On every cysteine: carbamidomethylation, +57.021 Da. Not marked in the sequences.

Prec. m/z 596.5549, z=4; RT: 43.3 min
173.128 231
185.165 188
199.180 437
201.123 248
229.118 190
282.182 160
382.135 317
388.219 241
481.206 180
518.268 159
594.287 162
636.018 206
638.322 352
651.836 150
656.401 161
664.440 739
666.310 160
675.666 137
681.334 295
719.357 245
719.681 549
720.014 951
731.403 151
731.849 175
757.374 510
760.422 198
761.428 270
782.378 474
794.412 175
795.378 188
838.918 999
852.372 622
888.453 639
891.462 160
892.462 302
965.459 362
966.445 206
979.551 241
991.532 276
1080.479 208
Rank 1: LLDEHVLTCTNRHLYQNTR 99%
Elemental formula: C101H163N33O32S | Monoisotopic mass: 2382.1863 Da | Explained intensity: 50% | Cleavages seen: 11 of 18 | Source protein: Zinc finger and BTB domain-containing protein 1 (ZBTB1, Q9Y2K1) | Species: Homo sapiens
Annotated peaks: 199.180: a2, 382.135: internal DEH, 481.206: internal DEHV, 518.268: y4, 638.322: y15+++, 651.836: y10++, 681.334: y5, 719.681: y17+++, 720.014: y17+++ isotope, 731.849: y11++, 757.374: y18+++, 782.378: y12++, 794.412: y6, 838.918: y13++, 888.453: y14++

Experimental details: Sample source (organism): Homo sapiens. Recorded for this sample: strain: U2OS; treatment: hydroxyurea; time: 24 h; extract: His10-SUMO-2 conjugate purification (denaturing). Proteolysis: trypsin. Fragmentation method: HCD.